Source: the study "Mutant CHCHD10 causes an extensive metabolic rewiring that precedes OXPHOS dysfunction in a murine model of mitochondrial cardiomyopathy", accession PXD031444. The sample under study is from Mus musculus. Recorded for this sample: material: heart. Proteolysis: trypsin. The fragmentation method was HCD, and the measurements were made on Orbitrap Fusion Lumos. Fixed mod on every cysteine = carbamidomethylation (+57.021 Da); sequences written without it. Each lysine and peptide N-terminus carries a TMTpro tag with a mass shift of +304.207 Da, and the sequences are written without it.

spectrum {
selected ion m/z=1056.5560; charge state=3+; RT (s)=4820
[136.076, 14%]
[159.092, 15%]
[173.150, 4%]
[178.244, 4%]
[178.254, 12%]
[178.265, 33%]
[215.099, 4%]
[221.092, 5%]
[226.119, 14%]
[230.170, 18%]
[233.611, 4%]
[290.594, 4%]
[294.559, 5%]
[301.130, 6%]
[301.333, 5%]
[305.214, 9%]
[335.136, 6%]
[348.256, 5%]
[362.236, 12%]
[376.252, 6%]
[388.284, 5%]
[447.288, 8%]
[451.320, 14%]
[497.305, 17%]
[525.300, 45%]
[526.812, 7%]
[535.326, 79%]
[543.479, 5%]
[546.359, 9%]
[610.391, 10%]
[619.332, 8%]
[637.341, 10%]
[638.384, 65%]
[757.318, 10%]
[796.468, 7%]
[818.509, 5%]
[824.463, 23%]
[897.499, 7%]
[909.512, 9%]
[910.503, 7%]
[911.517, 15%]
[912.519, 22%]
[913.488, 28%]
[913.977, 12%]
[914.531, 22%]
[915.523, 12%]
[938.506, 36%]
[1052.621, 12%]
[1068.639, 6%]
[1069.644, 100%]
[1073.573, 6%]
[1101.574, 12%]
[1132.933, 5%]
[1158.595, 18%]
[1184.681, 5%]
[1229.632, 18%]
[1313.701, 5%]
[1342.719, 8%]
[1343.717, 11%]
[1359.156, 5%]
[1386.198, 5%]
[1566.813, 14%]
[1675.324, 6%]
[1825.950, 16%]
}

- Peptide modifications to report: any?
  None to report.

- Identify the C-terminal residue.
  K, lysine.

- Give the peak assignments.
  451.32 is y1 +K, 1069.64 is y6, 535.33 is y6^2, 1184.68 is y7 +D, 1313.70 is y8 +E, 1825.95 is y12, 913.49 is y12^2, 362.24 is b1 +G, 525.30 is b2 +Y, 638.38 is b3 +I, 824.46 is b4 +W, 938.51 is b5 +N, 1101.57 is b6 +Y, 1158.60 is b7 +G, 1229.63 is b8 +A, 1342.72 is b9 +L, 818.51 is y4-NH3, 1052.62 is y6-NH3, 526.81 is y6-NH3^2, 497.31 is a2, 610.39 is a3, 796.47 is a4, 1073.57 is a6, 221.09 is int. YG, 226.12 is int. PQ, 301.13 is int. WN, 335.14 is int. NYG, 619.33 is int. PHLRD, 757.32 is int. PQTWED, 136.08 is imm Y, 159.09 is imm W, 305.21 is whole tag, 1343.72 is b9 M+1

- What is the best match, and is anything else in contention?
  GYIWNYGALPQTWEDPHLRDK, 99%

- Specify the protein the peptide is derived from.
  Inorganic pyrophosphatase 2, mitochondrial (Ppa2, Q91VM9), residues 132 to 152.